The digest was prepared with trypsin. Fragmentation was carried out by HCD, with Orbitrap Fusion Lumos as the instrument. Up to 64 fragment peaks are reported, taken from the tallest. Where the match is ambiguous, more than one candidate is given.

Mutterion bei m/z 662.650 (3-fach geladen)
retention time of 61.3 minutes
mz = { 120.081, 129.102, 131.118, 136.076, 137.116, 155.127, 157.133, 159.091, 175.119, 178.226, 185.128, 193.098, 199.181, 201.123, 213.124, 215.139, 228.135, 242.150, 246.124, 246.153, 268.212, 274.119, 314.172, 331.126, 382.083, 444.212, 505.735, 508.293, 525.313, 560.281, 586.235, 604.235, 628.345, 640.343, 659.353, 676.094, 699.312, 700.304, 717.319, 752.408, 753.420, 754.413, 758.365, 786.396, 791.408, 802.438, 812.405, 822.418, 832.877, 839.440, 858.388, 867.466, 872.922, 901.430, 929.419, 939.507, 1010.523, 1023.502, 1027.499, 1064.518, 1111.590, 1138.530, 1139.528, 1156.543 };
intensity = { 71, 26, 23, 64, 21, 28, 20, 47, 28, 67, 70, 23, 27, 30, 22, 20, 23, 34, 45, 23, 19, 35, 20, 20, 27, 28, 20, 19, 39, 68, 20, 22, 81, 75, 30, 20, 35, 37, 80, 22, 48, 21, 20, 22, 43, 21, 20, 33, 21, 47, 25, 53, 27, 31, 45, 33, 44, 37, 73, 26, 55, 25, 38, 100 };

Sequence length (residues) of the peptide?
16 residues long.

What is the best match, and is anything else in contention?
SWDTNLIEC(cam)NLDQELK(+8)
Estimated confidence: 99%

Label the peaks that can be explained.
137.12 y_1-H2O+; 155.13 y_1+; 159.09 imm. W; 246.12 a_2+; 268.21 y_2+; 274.12 b_2+; 331.13 internal DTN; 444.21 internal DTNL; 505.74 y_8-NH3++; 508.29 y_4-NH3+; 525.31 y_4+; 586.24 b_5-H2O+; 604.24 b_5+; 640.34 y_5+; 699.31 b_6-H2O+; 700.30 b_6-NH3+; 717.32 b_6+; 753.42 y_6+; 812.41 b_7-H2O+; 867.47 y_7+; 1027.50 y_8+; 1138.53 y_9-H2O+; 1139.53 y_9-NH3+; 1156.54 y_9+

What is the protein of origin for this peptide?
Microtubule-associated protein 1B (MAP1B, P46821), residues 65 to 80.